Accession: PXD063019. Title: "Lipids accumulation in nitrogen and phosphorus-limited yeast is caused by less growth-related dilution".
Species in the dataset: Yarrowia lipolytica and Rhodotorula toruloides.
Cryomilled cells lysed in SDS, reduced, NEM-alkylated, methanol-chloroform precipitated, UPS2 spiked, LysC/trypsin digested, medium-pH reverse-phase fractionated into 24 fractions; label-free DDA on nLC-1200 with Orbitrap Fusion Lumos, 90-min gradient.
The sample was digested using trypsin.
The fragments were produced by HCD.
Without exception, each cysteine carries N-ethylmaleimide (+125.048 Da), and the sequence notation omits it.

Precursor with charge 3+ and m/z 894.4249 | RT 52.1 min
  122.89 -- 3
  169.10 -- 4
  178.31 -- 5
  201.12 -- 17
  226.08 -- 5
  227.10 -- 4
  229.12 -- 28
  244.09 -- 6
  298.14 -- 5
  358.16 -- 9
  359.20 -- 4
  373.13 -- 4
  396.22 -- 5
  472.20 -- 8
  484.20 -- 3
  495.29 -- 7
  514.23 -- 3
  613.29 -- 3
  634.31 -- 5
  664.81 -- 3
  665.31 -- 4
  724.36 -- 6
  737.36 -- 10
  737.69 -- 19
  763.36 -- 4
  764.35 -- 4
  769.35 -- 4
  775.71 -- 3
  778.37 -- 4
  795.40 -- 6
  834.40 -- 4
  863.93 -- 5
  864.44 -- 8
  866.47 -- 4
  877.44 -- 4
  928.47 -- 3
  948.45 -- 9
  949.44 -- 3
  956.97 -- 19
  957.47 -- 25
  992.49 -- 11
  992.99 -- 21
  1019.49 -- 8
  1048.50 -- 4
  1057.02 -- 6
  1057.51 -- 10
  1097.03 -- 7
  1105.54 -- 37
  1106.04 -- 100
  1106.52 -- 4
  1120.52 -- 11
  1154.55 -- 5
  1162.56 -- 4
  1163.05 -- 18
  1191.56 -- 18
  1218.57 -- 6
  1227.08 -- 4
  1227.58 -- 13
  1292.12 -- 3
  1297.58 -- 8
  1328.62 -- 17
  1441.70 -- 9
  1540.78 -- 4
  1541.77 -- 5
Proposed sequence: VEENPEAGESVVLHATANAESSTPSR, probability 0.99
Chemical formula: C110H177N33O45
Error: -1.8 ppm
Share of listed intensity explained: 60%
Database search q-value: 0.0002
Precursor neutral mass: 2680.253 Da
Residues the ladder does not order: V1-E2, S10-V11, S21-T23, P24-R26
Ions assigned: {"y3 +PSR": 359.20, "y6 +SST": 634.31, "y7 +E": 763.36, "y8 +A": 834.40, "y9 +N": 948.45, "y10 +A": 1019.49, "y11 +T": 1120.52, "y12 +A": 1191.56, "y13 +H": 1328.62, "y13++": 664.81, "y14 +L": 1441.70, "y15 +V": 1540.78, "y17++ +SV": 863.93, "y18++ +E": 928.47, "y19++ +G": 956.97, "y20++ +A": 992.49, "y21++ +E": 1057.02, "y22++ +P": 1105.54, "y23++ +N": 1162.56, "y24++ +E": 1227.08, "b2 +VE": 229.12, "b3 +E": 358.16, "b4 +N": 472.20, "y21-NH3++": 1048.50, "y22-NH3++": 1097.03, "y24-NH3++": 1218.57, "b14-NH3++": 737.36, "a2": 201.12, "internal-EN-H2O": 226.08, "internal-PE": 227.10, "internal-EN": 244.09, "internal-PEA": 298.14, "internal-PEAGE": 484.20, "y13++ isotope": 665.31, "y17++ isotope": 864.44, "y19++ isotope": 957.47, "y20++ isotope": 992.99, "y21++ isotope": 1057.51}